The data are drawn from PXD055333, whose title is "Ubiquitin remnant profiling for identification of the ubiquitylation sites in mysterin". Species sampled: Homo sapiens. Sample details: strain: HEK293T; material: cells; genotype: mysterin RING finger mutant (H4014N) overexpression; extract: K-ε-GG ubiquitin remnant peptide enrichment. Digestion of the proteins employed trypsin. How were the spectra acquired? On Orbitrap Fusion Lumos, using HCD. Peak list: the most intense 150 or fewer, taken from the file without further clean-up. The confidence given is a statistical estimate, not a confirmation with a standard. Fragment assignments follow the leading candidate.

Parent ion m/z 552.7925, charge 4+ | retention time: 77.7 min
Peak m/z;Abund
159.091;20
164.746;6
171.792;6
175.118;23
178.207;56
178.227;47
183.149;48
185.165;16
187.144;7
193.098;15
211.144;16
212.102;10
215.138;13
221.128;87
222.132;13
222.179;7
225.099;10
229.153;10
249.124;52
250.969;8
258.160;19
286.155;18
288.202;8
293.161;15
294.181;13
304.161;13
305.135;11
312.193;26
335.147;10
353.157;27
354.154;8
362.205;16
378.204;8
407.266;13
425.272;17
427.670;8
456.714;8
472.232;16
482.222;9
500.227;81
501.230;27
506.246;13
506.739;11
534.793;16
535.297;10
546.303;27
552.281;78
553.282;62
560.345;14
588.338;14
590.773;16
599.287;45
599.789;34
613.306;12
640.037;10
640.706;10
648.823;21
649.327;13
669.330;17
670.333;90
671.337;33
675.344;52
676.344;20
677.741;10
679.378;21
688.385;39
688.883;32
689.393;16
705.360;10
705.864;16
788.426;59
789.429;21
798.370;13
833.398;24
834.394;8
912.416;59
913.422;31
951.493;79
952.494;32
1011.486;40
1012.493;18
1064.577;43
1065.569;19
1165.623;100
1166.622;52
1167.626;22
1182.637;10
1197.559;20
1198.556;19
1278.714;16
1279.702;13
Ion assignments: 175.118 is y1, 304.161 is y2, 546.303 is y3, 675.344 is y4, 788.426 is y5, 951.493 is y6, 1064.577 is y7, 1165.623 is y8, 1278.714 is y9, 688.385 is y10(2+), 225.099 is b2, 353.157 is b3, 500.227 is b4, 613.306 is b5, 670.333 is b6, 833.398 is b7, 286.155 is y2-H2O, 679.378 is y10-H2O(2+), 335.147 is b3-H2O, 482.222 is b4-H2O, 472.232 is a4, 183.149 is int(PI-CO), 187.144 is int(IT-CO), 211.144 is int(PI), 215.138 is int(IT), 294.181 is int(PIT-H2O), 312.193 is int(PIT), 378.204 is int(TLY), 501.230 is int(EK[+114.0429]E), 588.338 is int(PITLY), 671.337 is b6 iso1, 676.344 is y4 iso1, 688.883 is y10(2+) iso1, 789.429 is y5 iso1, 834.394 is b7 iso1, 952.494 is y6 iso1, 1166.622 is y8 iso1, 1167.626 is y8 iso2
Best hit: HSQFIGYPITLYLEK[+114.0429]ER
Confidence: 0.50
Runners-up: HSQFLGYPITLYLEK[+114.0429]ER (confidence 0.50)
Neutral mass: 2207.141 Da